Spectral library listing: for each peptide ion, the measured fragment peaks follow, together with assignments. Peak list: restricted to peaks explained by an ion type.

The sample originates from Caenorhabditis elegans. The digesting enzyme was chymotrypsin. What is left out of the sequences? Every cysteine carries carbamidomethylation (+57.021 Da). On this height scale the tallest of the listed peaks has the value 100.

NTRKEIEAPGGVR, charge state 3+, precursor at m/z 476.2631
485.284 → 100 (y5+)
388.231 → 27 (y4+)
556.321 → 21 (y6+)
629.338 → 16 (b5+)
714.427 → 13 (a6+)
685.364 → 12 (y7+)
914.506 → 11 (a8+)
871.464 → 11 (b7+)
468.257 → 8 (y5-NH3+)
175.119 → 6 (y1+)
942.501 → 6 (b8+)
843.470 → 6 (a7+)
611.327 → 6 (b5-H2O+)
601.343 → 6 (a5+)
667.354 → 4 (y7-H2O+)
500.295 → 4 (b4+)
311.172 → 3 (int(PGGV))
331.209 → 3 (y3+)
742.422 → 3 (b6+)
798.449 → 2 (y8+)
1312.734 → 2 (y12+)
155.082 → 2 (int(PG))
158.093 → 2 (y1-NH3+)
724.413 → 2 (b6-H2O+)
854.440 → 2 (b7-NH3+)
188.103 → 1 (a2+)
216.098 → 1 (b2+)
355.173 → 1 (b3-NH3+)
257.161 → 1 (y2-NH3+)
Reliability: 99%